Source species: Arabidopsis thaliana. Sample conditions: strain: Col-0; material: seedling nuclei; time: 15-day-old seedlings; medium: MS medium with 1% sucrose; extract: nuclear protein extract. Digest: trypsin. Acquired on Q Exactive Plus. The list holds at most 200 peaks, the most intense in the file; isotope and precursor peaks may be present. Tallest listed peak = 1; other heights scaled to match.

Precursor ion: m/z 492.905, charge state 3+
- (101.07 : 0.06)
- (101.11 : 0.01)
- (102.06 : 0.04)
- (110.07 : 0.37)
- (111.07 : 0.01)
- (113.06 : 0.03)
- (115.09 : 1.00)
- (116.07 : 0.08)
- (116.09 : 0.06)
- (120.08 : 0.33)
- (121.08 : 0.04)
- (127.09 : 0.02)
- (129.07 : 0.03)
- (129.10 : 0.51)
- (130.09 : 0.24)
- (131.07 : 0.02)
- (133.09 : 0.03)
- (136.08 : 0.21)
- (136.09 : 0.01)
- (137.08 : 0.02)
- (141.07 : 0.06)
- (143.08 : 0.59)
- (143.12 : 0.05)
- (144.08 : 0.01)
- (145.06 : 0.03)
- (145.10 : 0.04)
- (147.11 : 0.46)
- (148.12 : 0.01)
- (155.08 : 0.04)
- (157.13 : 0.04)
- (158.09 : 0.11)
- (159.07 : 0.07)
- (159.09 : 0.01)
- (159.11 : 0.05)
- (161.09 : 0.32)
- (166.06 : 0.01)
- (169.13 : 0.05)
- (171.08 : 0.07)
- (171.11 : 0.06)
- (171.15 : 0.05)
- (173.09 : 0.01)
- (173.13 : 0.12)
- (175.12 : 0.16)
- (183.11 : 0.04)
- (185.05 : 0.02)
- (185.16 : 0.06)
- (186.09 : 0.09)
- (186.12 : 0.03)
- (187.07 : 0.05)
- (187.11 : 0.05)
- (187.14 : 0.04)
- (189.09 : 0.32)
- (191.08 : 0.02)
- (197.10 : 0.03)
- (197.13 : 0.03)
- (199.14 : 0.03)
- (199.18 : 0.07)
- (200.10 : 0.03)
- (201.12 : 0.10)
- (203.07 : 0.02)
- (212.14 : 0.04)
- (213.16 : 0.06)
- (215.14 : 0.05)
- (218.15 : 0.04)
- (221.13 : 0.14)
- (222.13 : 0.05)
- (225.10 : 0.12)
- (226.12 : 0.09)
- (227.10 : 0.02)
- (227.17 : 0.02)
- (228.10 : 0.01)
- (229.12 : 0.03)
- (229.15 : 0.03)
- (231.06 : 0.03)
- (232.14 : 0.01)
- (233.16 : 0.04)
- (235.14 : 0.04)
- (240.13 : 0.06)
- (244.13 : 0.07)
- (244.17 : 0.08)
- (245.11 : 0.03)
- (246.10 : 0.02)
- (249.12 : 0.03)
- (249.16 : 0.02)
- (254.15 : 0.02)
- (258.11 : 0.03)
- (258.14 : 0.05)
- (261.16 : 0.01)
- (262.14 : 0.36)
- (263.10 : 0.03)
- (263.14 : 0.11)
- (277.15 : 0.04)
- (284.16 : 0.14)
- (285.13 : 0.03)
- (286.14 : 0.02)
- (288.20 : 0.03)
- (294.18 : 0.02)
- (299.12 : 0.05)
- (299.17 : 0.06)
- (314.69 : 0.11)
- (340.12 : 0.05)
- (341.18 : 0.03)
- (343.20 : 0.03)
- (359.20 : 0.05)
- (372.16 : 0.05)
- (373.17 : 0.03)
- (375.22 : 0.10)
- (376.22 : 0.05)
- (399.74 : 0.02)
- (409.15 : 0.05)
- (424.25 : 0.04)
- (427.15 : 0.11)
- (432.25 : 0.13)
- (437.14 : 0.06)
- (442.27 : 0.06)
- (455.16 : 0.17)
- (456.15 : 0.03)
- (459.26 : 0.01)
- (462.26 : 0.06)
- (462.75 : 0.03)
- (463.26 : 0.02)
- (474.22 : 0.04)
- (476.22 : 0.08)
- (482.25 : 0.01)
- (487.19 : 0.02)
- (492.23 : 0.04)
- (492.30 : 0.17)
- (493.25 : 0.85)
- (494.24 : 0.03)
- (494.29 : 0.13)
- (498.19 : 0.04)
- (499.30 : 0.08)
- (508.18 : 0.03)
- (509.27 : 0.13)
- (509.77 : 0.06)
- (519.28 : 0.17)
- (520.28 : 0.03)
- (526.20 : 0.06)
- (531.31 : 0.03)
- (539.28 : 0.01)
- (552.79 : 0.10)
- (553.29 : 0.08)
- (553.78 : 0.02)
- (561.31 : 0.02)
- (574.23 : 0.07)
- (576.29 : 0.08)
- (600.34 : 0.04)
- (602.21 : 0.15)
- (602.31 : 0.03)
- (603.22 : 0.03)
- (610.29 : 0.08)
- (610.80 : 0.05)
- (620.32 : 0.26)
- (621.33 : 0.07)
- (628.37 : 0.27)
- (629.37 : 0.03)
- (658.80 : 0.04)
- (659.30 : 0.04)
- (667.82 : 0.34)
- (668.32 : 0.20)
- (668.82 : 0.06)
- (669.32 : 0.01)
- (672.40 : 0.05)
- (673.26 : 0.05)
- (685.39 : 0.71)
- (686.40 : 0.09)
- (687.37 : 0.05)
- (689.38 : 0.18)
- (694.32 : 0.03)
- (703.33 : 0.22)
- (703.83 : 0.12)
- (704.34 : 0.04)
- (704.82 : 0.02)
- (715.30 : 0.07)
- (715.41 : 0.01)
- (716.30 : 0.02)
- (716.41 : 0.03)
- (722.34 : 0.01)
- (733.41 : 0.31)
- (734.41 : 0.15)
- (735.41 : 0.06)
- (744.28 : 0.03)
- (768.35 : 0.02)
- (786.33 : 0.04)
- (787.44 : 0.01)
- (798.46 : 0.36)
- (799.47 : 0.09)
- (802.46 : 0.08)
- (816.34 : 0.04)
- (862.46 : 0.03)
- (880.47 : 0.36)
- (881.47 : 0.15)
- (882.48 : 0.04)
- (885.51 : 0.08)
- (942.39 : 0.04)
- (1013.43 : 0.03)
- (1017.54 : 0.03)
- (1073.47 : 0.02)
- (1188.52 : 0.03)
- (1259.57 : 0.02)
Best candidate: AADDSHFLTGSLDK
Match confidence: 0.99
Cleavages seen: 13 of 13 | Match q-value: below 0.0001 | Order not fixed by the main ion series: none
Fragment assignments: 115.09: a2+, 143.08: b2+, 129.10: y1-H2O+, 147.11: y1+, 110.07: imm H, 262.14: y2+, 880.47: y8+, 667.82: y12++, 120.08: imm F, 733.41: y7+, 620.32: y6+, 130.09: y1-NH3+, 703.33: y13++, 668.32: y12++ isotope, 519.28: y5+, 734.41: y7+ isotope, 881.47: y8+ isotope, 509.27: y9++, 173.13: internal SL-CO, 703.83: y13++ isotope, 225.10: internal SH, 263.14: y2+ isotope, 552.79: y10++, 201.12: internal SL, 375.22: y3+, 610.29: y11++, 244.13: y2-H2O+, 159.07: internal TG, 509.77: y9++ isotope, 735.41: y7+ 2nd isotope, 240.13: internal GSL-H2O, 116.09: a2+ isotope, 462.26: y4+, 141.07: internal TG-H2O, 372.16: internal SHF, 610.80: y11++ isotope, 187.07: internal AD, 258.14: internal GSL, 215.14: internal LT, 376.22: y3+ isotope, 340.12: internal DSH, 183.11: internal SL-H2O, 882.48: y8+ 2nd isotope, 659.30: y12-NH3++, 233.16: internal FL-CO, 187.14: internal LT-CO, 658.80: y12-H2O++, 121.08: imm F isotope, 245.11: y2-NH3+, 694.32: y13-H2O++, 145.06: internal GS, 197.10: internal SH-CO, 1017.54: y9+, 197.13: internal LT-H2O, 258.11: b3+, 231.06: internal DD, 373.17: internal GSLD, 744.28: b7+, 862.46: y8-H2O+, 602.31: y6-H2O+, 229.12: internal LD, 203.07: internal DS, 185.05: internal DS-H2O, 716.30: a7+, 487.19: internal DSHF, 261.16: internal FL, 144.08: b2+ isotope, 148.12: y1+ isotope, 715.41: y7-H2O+, 101.11: imm K, 111.07: imm H isotope